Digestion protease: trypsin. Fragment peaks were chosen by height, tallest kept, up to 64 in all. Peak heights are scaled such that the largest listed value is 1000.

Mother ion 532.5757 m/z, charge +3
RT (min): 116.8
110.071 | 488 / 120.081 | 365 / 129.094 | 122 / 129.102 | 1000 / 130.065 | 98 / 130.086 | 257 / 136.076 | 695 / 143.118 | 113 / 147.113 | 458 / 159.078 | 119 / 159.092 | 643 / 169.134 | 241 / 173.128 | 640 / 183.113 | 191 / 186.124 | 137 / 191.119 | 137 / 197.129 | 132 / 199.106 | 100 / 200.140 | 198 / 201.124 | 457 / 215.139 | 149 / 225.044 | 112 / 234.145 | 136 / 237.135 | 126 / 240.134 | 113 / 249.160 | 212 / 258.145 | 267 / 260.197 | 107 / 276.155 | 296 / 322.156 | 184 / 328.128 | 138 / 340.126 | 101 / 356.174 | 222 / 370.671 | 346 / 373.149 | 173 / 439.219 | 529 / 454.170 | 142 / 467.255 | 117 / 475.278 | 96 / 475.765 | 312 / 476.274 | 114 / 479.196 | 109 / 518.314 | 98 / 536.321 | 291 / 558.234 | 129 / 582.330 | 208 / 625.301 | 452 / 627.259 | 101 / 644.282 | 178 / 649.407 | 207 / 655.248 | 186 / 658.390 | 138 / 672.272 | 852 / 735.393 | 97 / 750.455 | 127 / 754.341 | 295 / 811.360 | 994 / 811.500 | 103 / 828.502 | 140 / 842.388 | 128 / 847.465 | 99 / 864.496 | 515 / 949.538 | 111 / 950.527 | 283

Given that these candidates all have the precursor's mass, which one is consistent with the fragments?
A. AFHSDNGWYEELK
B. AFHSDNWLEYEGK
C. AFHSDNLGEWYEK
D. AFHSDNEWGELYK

C fits best. The number of matched b and y ions is 5 for A, 4 for B, 10 for C and 4 for D.

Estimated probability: 99%
Marked peaks: 110.071: imm(H); 120.081: imm(F); 129.102: y1-H2O; 130.086: y1-NH3; 136.076: imm(Y); 147.113: y1; 159.092: imm(W); 191.119: a2; 258.145: y2-H2O; 276.155: y2; 328.128: b6-NH3²⁺; 340.126: int. HSD; 356.174: b3; 373.149: int. GEW; 439.219: y3; 454.170: int. HSDN; 479.196: int. EWY; 558.234: b5; 625.301: y4; 644.282: a6; 655.248: b6-NH3; 672.272: b6; 754.341: y5; 811.360: y6; 842.388: b8